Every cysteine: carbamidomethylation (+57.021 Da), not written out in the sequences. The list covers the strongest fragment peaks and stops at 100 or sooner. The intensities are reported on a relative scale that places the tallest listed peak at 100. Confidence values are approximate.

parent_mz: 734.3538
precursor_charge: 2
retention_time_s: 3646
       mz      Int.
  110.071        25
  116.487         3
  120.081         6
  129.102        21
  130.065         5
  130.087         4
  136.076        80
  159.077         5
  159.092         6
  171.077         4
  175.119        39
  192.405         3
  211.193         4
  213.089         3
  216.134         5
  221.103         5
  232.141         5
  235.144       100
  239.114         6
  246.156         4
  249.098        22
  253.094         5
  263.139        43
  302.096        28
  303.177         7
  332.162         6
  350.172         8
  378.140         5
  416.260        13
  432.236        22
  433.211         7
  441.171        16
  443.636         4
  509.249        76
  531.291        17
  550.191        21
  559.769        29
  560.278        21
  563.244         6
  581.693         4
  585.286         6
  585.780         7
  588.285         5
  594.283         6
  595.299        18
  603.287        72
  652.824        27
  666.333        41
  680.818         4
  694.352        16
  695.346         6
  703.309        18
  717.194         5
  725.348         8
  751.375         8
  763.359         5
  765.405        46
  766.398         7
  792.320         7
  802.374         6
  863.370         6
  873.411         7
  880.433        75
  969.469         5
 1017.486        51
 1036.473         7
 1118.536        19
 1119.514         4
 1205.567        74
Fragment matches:
y1 +R 175.119
y2 +A 246.156
y3 +W 432.236
y4 +Y 595.299
y5 +A 666.333
y6 +V 765.405
y7 +D 880.433
y8 +H 1017.486
y8 2+ 509.249
y9 +T 1118.536
y9 2+ 559.769
y10 +S 1205.567
y10 2+ 603.287
y11 2+ +V 652.824
b2 +YV 263.139
b3 +S 350.172
b5 +TH 588.285
b6 +D 703.309
b7 +V 802.374
b8 +A 873.411
b9 +Y 1036.473
y10-H2O 2+ 594.283
b3-H2O 332.162
b4-H2O 433.211
a2 235.144
prec-H2O 2+ 725.348
internal-TH-H2O 221.103
internal-TH 239.114
internal-HD 253.094
internal-STHD 441.171
imm H 110.071
imm Y 136.076
imm W 159.092
Likeliest peptide: YVSTHDVAYWAR (confident)
Monoisotopic mass: 1466.6943 Da
Precursor mass error: -0.8 ppm
Matched intensity: 76%
Cleavages seen: 11 of 11
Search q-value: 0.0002
Protein: Alpha,alpha-trehalose-phosphate synthase [UDP-forming] 5 (TPS5, O23617)
Organism: Arabidopsis thaliana
Measured neutral mass: 1466.693 Da
Residues whose order the peaks leave open: none

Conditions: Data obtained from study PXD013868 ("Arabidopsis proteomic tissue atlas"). Taxon: Arabidopsis thaliana. The sample: strain: Columbia-0; genotype: wild type. Proteolysis was carried out with trypsin. Peptides were fragmented with HCD and the spectra were recorded on Q Exactive HF.